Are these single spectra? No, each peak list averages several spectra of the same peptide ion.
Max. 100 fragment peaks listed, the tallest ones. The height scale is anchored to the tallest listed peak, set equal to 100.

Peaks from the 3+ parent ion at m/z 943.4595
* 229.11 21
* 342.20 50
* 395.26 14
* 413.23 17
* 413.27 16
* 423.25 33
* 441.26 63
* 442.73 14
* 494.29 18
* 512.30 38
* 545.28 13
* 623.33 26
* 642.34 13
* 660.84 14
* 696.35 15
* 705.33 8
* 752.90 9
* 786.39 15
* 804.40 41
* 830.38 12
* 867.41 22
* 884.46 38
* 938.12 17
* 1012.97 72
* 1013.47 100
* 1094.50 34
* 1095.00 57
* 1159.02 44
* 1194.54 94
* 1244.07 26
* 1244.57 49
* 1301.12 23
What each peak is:
| m/z | ion |
|---|---|
| 545.28 | y5 |
| 884.46 | y8 +PEL |
| 442.73 | y8++ |
| 1012.97 | y18++ |
| 1094.50 | y19++ +Y |
| 1159.02 | y20++ +E |
| 1194.54 | y21++ +A |
| 1244.07 | y22++ +V |
| 867.41 | y23+++ +L |
| 229.11 | b2 +EV |
| 342.20 | b3 +L |
| 441.26 | b4 +V |
| 512.30 | b5 +A |
| 804.40 | b7 +EY |
| 423.25 | b4-H2O |
| 494.29 | b5-H2O |
| 623.33 | b6-H2O |
| 786.39 | b7-H2O |
| 413.27 | a4 |
| 413.23 | internal-LVAE |
| 1013.47 | y18++ isotope |
| 1095.00 | y19++ isotope |
| 1244.57 | y22++ isotope |
Best hit: EVLVAEYPGMFHGFYGFPELPEATK (90%)
Modified residues: none | Calculated monoisotopic mass: 2827.3567 Da | Share of listed intensity explained: 88% | Residues whose order the peaks leave open: E1-V2, P8-F17, P18-L20, P21-K25

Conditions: Origin (species): Zea mays. The data were collected using CID fragmentation.